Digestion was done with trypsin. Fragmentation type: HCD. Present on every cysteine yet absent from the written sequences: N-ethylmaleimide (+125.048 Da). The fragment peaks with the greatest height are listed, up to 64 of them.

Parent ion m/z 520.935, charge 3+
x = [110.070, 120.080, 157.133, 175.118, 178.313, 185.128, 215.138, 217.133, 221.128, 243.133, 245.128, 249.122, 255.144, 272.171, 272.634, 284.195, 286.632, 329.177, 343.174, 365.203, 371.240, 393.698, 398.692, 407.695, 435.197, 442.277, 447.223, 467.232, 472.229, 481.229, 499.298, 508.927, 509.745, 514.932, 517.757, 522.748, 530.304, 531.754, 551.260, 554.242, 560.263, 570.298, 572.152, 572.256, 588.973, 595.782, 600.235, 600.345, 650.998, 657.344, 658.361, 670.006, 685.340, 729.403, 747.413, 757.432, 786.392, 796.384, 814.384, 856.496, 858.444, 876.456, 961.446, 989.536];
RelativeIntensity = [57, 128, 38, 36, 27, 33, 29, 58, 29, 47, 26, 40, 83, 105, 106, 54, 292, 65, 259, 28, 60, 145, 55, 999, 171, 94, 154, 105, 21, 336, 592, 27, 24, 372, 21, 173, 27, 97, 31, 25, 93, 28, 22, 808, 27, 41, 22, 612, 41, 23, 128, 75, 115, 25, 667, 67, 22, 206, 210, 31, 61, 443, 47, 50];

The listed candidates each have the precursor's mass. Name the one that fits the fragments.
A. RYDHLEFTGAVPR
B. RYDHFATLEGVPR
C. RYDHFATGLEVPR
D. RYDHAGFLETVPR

RYDHLEFTGAVPR, candidate A.

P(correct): 0.99
Identified fragments: H immonium = 110.070, F immonium = 120.080, y1+ = 175.118, internal-LE-CO = 215.138, internal-FT-CO = 221.128, internal-LE = 243.133, internal-FT = 249.122, y2-NH3+ = 255.144, y2+ = 272.171, b4++ = 286.632, b5++ = 343.174, y7-H2O++ = 365.203, y3+ = 371.240, b6-H2O++ = 398.692, b6++ = 407.695, b3+ = 435.197, y4+ = 442.277, b7-H2O++ = 472.229, b7++ = 481.229, y5+ = 499.298, p-H2O+++ = 514.932, b8-H2O++ = 522.748, b8++ = 531.754, b9-H2O++ = 551.260, b4-H2O+ = 554.242, b9++ = 560.263, b4+ = 572.256, b10++ = 595.782, y6+ = 600.345, a5+ = 657.344, b5+ = 685.340, y7-H2O+ = 729.403, y7+ = 747.413, a6+ = 786.392, b6+ = 814.384, y8-H2O+ = 858.444, y8+ = 876.456, b7+ = 961.446, y9+ = 989.536